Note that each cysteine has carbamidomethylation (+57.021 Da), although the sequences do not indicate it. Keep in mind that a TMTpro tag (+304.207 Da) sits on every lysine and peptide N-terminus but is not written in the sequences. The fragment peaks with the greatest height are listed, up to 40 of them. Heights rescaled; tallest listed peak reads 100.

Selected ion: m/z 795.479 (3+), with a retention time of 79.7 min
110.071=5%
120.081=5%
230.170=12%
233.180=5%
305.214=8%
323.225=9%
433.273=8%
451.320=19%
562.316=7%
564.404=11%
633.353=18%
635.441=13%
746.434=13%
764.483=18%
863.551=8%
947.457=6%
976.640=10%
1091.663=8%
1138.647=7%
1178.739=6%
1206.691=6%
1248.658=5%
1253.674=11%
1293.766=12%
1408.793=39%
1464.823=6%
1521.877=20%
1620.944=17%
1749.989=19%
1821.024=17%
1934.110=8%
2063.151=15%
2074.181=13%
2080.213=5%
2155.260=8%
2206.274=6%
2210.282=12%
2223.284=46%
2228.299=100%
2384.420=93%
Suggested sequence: QEALKN[+0.9840]DLVEALK, probability 99%
Mods: deamidation on N6 | Molecular formula: C88[13C]21H185N19[15N]6O32 | Backbone bonds with an ion: 12 of 12 | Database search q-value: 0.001 | Stretches of unproven order: none
Matched peaks:
ion	m/z
intact tag	305.214
b(1)	433.273
y(1)	451.320
b(2)	562.316
y(2)	564.404
b(3)	633.353
y(3)	635.441
b(4)	746.434
y(4)	764.483
y(5)	863.551
y(6)	976.640
y(7)	1091.663
b(5)	1178.739
y(8)	1206.691
b(6)	1293.766
b(7)	1408.793
b(8)	1521.877
b(9)	1620.944
b(10)	1749.989
b(11)	1821.024
b(12)	1934.110
precursor	2384.420

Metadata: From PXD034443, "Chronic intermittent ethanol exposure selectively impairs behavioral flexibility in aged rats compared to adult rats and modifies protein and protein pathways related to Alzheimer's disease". Species sampled: Rattus norvegicus. The sample: material: hippocampus; time: young adult (8 weeks old at start); tmt mix: ethanol gavage and water gavage rats; fraction: 24. The enzyme used for digestion was trypsin. Recorded on Q Exactive HF.